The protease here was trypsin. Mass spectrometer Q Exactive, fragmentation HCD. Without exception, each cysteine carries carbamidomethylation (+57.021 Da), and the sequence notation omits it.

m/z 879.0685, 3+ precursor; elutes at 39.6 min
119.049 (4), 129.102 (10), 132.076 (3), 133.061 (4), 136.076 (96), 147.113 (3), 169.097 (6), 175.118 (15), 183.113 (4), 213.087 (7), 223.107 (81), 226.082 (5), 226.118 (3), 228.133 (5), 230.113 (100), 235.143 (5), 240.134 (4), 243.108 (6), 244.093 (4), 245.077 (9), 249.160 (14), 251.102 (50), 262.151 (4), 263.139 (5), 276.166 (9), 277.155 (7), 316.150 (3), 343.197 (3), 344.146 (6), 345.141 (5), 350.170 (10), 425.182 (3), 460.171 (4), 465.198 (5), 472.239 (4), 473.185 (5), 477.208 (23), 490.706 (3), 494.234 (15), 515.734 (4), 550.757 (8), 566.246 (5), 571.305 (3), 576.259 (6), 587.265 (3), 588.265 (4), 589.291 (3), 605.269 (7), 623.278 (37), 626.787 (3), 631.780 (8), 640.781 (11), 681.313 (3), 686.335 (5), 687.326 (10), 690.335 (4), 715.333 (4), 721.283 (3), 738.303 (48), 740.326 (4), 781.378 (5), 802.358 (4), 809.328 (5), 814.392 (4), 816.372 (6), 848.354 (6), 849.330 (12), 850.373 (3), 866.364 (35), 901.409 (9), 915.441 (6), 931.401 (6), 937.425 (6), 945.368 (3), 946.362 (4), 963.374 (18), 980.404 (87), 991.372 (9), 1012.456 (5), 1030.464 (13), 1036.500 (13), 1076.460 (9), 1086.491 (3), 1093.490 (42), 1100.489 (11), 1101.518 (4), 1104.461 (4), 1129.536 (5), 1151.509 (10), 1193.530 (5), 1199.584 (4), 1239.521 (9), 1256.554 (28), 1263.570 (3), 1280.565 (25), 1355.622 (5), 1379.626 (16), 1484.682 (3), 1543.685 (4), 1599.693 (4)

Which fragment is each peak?
y1+ +R (175.12) | y2+ +T (276.17) | y3+ +W[+31.9898] (494.23) | y4+ +E (623.28) | y5+ +D (738.30) | y6+ +Q (866.36) | y7+ +N (980.40) | y7++ (490.71) | y8+ +L (1093.49) | y9+ +Y (1256.55) | y10+ +V (1355.62) | y12+ +DE (1599.69) | b2+ +SY (251.10) | b3+ +V (350.17) | b4+ +D (465.20) | b5+ +T (566.25) | b7+ +QD (809.33) | b8+ +K (937.43) | b9+ +V (1036.50) | b10+ +D (1151.51) | b10++ (576.26) | b11+ +E (1280.57) | b11++ (640.78) | b12+ +V (1379.63) | y3-NH3+ (477.21) | y4-H2O+ (605.27) | y5-NH3+ (721.28) | y6-H2O+ (848.35) | y6-NH3+ (849.33) | y7-NH3+ (963.37) | y8-NH3+ (1076.46) | y9-NH3+ (1239.52) | b11-H2O++ (631.78) | b12-H2O++ (681.31) | a2+ (223.11) | LN internal (228.13) | TQ internal (230.11) | YV-CO internal (235.14) | NQ internal (243.11) | QD internal (244.09) | DE internal (245.08) | YL-CO internal (249.16) | YV internal (263.14) | YL internal (277.16) | VDT internal (316.15) | DKV internal (343.20) | VDE internal (344.15) | DTQ internal (345.14) | DTQD internal (460.17) | KVDE internal (472.24) | imm Y (136.08)

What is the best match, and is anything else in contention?
SYVDTQDKVDEVYLNQDEW[+31.9898]TR (very likely)

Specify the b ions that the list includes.
b2, b3, b4, b5, b7, b8, b9, b10, b11 and b12.